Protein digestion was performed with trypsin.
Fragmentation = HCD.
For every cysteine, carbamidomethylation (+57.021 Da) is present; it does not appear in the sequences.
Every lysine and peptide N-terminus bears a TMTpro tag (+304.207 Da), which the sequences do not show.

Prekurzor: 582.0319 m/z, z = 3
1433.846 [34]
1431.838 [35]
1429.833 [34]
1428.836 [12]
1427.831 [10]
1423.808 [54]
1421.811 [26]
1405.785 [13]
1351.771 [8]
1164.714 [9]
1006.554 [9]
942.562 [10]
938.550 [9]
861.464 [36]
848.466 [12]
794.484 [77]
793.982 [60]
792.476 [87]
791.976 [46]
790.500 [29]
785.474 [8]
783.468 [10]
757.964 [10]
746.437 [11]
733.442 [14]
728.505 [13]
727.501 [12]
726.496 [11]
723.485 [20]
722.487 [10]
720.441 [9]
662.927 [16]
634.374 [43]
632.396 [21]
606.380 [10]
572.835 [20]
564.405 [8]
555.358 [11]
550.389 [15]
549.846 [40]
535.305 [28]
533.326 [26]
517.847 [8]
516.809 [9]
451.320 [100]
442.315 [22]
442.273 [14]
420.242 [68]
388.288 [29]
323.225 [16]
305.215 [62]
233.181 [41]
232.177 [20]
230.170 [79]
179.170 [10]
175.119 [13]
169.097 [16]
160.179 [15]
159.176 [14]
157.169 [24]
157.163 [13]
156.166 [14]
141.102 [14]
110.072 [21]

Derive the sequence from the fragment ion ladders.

Neutral precursor mass: 1743.074 Da, from m/z 582.0319 at charge 3+.

b ladder as read from the N-terminus, with a proton (1.007) as the base:
b1 420.242: +419.235 = D with the terminal +304.21
b2 533.326: +113.084 = L/I
b3 632.396: +99.070 = V
b4 746.437: +114.041 = N
b5 861.464: +115.027 = D
End of the b ladder to MH+ - H2O: 864.61 = possibly K(+304.21) + K(+304.21)

Putting the steps together: DLVND<864.61>. This is not a full sequence. Mass does not tell L from I, so L stands for either.

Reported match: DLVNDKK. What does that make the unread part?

- K(tmtpro)K(tmtpro): calculated 864.604, observed 864.61
Whole peptide: calculated 1743.071 Da, measured 1743.074.

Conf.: near certain, 99%
Interpreted peaks: 451.32: y1, 442.32: y2(2+), 606.38: y5(2+), 662.93: y6(2+), 420.24: b1, 533.33: b2, 632.40: b3, 746.44: b4, 861.46: b5, 305.22: whole tag